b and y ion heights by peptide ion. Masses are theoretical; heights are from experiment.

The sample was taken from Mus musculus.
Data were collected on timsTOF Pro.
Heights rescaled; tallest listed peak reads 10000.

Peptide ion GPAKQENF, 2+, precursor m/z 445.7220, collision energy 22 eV
354.21 ... 5317 = b4
482.27 ... 6914 = b5
537.23 ... 5532 = y4
611.31 ... 5107 = b6
665.33 ... 5850 = y5
725.36 ... 10000 = b7
736.36 ... 4575 = y6
833.42 ... 7021 = y7

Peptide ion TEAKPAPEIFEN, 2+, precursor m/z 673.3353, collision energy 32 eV
302.13 ... 7500 = b3
409.17 ... 7739 = y3
430.23 ... 10000 = b4
522.26 ... 4761 = y4
527.28 ... 5835 = b5
598.32 ... 9521 = b6
748.35 ... 1190 = y6
824.41 ... 6904 = b8
916.44 ... 4880 = y8
937.50 ... 6431 = b9
1084.57 ... 4524 = b10

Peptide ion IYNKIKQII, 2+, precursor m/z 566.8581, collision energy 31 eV
391.20 ... 6284 = b3
501.34 ... 4614 = y4
519.29 ... 10000 = b4
614.42 ... 7437 = y5
632.38 ... 7178 = b5
742.52 ... 8716 = y6
760.47 ... 8076 = b6
856.56 ... 6665 = y7
888.53 ... 7178 = b7
1001.61 ... 8462 = b8
1019.62 ... 6538 = y8

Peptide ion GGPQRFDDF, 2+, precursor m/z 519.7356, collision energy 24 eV
340.16 ... 4700 = b4
396.14 ... 2240 = y3
496.26 ... 7812 = b5
543.21 ... 4753 = y4
643.33 ... 10000 = b6
699.31 ... 3389 = y5
758.36 ... 8960 = b7
827.37 ... 6992 = y6
873.38 ... 9619 = b8
924.42 ... 6777 = y7

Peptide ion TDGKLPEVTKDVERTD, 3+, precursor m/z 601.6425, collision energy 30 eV
391.19 ... 8374 = y3
431.72 ... 7207 = y7(2+)
482.24 ... 6396 = y8(2+)
515.28 ... 4419 = b5
520.24 ... 5933 = y4
531.77 ... 5464 = y9(2+)
535.30 ... 5117 = b10(2+)
596.30 ... 8604 = y10(2+)
619.30 ... 7559 = y5
644.82 ... 7207 = y11(2+)
701.36 ... 5698 = y12(2+)
734.33 ... 4302 = y6
741.38 ... 4768 = b7
765.41 ... 10000 = y13(2+)
793.92 ... 5117 = y14(2+)
840.45 ... 3372 = b8
862.43 ... 1628 = y7
941.49 ... 1163 = b9
963.47 ... 4768 = y8